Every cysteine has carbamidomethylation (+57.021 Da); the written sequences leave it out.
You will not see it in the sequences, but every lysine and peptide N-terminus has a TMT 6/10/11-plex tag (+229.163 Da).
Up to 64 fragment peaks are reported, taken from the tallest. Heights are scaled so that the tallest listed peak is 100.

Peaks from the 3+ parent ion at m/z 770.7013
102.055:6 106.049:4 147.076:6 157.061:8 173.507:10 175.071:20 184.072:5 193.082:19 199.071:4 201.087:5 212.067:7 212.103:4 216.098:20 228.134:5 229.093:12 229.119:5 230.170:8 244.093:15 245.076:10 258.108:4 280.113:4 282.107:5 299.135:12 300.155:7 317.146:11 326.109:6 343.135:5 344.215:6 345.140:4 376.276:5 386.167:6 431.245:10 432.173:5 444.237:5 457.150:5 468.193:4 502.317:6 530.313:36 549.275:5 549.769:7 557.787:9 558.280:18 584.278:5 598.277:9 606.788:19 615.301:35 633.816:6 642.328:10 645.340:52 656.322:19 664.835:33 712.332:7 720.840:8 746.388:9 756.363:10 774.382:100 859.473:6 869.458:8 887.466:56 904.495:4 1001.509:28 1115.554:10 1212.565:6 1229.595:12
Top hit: NSVDELNNNVEAVSQTSSSS
How sure: 99%
Other possibilities: none close
PTMs: only the fixed ones; Formula: C89[13C]4H153N26[15N]O41; Monoisotopic mass: 2309.0822 Da; Mass error: -0.0 ppm; Intensity explained: 62%; Bond coverage: 13 of 19; Measured neutral mass: 2309.082 Da; Order not shown by the fragments: V10-Q15, T16-S17
Fragment assignments:
774.382: b_5+
887.466: b_6+
645.340: b_4+
530.313: b_3+
1001.509: b_7+
175.071: y_2-H2O+
216.098: int(SQ)
193.082: y_2+
229.093: int(NN)
1229.595: b_9+
299.135: int(SQT-H2O)
317.146: int(SQT)
431.245: b_2+
1115.554: b_8+
245.076: int(DE)
746.388: a_5+
230.170: tag ion
869.458: b_6-H2O+
300.155: int(VEA)
102.055: imm E
859.473: a_6+
502.317: a_3+
344.215: b_1+
1212.565: b_9-NH3+
343.135: int(NNN)
229.119: int(VE)
201.087: int(EA)
228.134: int(LN)
106.049: y_1+
468.193: y_5+
280.113: y_3+

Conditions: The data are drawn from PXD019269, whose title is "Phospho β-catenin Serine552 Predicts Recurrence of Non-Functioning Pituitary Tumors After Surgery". The biological source of the sample is Homo sapiens. Peptides were generated by digestion with trypsin. Instrument: LTQ Orbitrap, HCD.